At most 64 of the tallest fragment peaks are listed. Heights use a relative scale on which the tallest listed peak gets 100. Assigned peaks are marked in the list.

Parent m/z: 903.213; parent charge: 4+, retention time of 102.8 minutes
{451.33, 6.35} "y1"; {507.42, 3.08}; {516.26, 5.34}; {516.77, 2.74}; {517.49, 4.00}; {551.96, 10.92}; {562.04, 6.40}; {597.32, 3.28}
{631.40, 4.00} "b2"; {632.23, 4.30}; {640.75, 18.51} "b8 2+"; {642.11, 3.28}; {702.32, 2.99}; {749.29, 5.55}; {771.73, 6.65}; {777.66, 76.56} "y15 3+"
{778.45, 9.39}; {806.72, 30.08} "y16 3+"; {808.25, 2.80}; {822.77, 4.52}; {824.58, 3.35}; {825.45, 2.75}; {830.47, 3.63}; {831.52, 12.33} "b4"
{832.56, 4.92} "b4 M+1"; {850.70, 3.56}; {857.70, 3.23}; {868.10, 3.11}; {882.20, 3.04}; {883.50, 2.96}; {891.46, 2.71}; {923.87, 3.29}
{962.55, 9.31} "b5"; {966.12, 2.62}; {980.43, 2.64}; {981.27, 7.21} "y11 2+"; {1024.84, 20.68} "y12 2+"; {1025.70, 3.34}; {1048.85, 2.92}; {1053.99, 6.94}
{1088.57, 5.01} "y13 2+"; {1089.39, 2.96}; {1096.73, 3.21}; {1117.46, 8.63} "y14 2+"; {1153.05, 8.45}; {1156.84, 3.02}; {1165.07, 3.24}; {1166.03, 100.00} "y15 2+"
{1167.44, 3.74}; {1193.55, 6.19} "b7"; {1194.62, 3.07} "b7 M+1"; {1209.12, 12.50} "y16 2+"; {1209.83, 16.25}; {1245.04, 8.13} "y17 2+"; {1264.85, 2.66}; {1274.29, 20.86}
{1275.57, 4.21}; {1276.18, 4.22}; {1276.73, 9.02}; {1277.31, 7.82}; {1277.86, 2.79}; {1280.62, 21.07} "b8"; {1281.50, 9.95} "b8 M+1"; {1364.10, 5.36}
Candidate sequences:
1. [TMTpro]-YYAEMC[Carbamidomethyl]ASPGQSDTTFLEEELK[TMTpro]K[TMTpro], probability 99%
Formula: C141[13C]21H252N30[15N]6O51S2
Theoretical neutral mass: 3608.8200 Da
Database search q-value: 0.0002
Protein match: Glucose 1,6-bisphosphate synthase (Pgm2l1, Q8CAA7)
Position in protein: 577-599
Organism: Mus musculus
Order not shown by the fragments: Y1-Y2, A3-E4, D13-K22

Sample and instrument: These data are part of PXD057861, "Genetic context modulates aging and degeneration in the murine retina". The sample is from Mus musculus. Digestion protease: trypsin. Instrument = Orbitrap Eclipse; fragmentation = CID. The fragment scans are low resolution (about ±0.5 m/z).